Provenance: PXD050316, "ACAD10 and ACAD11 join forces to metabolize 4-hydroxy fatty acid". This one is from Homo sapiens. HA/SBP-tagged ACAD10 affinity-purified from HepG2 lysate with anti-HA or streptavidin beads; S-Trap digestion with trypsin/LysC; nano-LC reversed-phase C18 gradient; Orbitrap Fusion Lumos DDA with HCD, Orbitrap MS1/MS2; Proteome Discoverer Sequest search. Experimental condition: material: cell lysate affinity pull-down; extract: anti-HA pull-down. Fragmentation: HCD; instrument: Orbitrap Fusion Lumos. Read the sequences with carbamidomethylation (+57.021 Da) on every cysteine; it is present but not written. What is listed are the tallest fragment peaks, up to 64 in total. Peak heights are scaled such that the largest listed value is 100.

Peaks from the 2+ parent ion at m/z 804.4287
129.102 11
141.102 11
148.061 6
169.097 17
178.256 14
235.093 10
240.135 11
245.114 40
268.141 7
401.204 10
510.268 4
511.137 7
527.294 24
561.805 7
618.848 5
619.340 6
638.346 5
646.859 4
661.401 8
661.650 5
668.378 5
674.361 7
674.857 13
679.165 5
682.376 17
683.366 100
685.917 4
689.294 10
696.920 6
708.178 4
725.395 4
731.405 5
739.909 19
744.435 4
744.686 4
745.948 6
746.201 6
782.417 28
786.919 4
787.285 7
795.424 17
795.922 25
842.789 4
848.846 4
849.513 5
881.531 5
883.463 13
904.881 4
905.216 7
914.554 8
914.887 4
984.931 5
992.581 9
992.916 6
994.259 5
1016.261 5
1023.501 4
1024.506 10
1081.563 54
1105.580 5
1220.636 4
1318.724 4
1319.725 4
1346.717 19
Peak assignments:
683.366,y13++
1081.563,y11
245.114,y2
795.922,prec-NH3++
527.294,b4
1346.717,b13-NH3
682.376,b13++
169.097,internal AP
795.424,prec-H2O++
674.857,y13-NH3++
883.463,y9
141.102,internal AP-CO
674.361,y13-H2O++
561.805,b10++
148.061,y1
619.340,y12++
638.346,b12-NH3++
1105.580,b10-NH3
725.395,b6
510.268,b4-NH3
1220.636,y12-NH3
646.859,b12++
Call: IEQRPTPGSRLGAPE [secure, 98%]
Molecular formula: C68H114N22O23
Calculated mass: 1606.8427 Da
Mass error: +0.1 ppm
Bond coverage: 8 of 14
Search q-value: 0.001
Source protein: FERM, ARHGEF and pleckstrin domain-containing protein 1 (FARP1, Q9Y4F1)
Organism: Homo sapiens
Measured neutral mass: 1606.843 Da
Order not shown by the fragments: I1-E2, P5-T6, P7-R10, L11-G12